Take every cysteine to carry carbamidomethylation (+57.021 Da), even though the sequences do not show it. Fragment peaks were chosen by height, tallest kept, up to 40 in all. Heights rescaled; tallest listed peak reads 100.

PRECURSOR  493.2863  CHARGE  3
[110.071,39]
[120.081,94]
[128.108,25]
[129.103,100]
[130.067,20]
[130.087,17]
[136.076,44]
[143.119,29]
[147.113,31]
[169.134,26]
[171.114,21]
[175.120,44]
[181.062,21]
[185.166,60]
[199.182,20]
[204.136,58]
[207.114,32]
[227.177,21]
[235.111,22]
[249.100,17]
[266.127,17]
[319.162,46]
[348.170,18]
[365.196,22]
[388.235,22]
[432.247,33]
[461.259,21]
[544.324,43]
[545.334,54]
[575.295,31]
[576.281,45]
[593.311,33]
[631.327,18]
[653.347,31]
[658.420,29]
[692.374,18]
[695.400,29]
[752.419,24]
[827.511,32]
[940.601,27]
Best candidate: QHVIDVQILIDGK, 99%
Modifications: none | Formula: C66H112N18O20 | Calculated mass: 1476.8300 Da | Precursor error: +4.8 ppm | Share of listed intensity explained: 47% | Source protein: Dystonin (DST, Q03001) | Location: 443-455 | Organism: Homo sapiens | Measured neutral mass: 1476.837 Da | Order not shown by the fragments: Q1-H2, I4-D5
Assigned peaks: 147.113: y_1, 204.136: y_2, 319.162: y_3, 432.247: y_4, 545.334: y_5, 658.420: y_6, 266.127: b_2, 365.196: b_3, 593.311: b_5, 692.374: b_6, 129.103: y_1-18, 130.087: y_1-17, 249.100: b_2-17, 348.170: b_3-17, 461.259: b_4-17, 575.295: b_5-18, 576.281: b_5-17, 110.071: imm(H)

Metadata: Origin (species): Homo sapiens. Sample conditions: material: integrin adhesion complexes from keratinocytes; time: 72 h culture; extract: DTBP-crosslinked integrin adhesion complex isolation, in-gel trypsin digestion. The enzyme used for digestion was trypsin. Mass spectrometer used: Q Exactive HF.